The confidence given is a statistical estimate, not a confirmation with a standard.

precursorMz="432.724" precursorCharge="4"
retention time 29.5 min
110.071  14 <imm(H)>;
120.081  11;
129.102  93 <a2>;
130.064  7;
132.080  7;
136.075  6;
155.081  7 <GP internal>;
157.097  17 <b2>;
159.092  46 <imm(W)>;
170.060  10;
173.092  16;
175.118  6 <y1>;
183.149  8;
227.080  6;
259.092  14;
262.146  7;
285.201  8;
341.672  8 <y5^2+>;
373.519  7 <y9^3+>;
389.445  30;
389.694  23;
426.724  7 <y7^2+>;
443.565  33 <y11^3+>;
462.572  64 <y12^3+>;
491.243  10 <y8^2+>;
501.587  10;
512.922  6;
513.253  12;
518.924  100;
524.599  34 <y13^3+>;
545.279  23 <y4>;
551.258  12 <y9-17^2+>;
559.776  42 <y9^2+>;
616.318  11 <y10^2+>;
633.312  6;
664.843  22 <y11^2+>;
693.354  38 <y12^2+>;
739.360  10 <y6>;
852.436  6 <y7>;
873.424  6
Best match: GVWGPIHELGHNQQR
Assignment confidence: secure, 99%
Alternatives: none close
PTMs: none
Chemical formula: C76H114N26O21
Calculated monoisotopic mass: 1726.8652 Da
Cleavages seen: 11 of 14
Observed mass: 1726.867 Da

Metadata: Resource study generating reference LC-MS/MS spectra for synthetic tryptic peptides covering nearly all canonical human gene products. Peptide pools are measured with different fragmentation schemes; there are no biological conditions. Sample details: run type: standard. Note that fragmentation was by HCD. These are synthetic peptides, not a digest.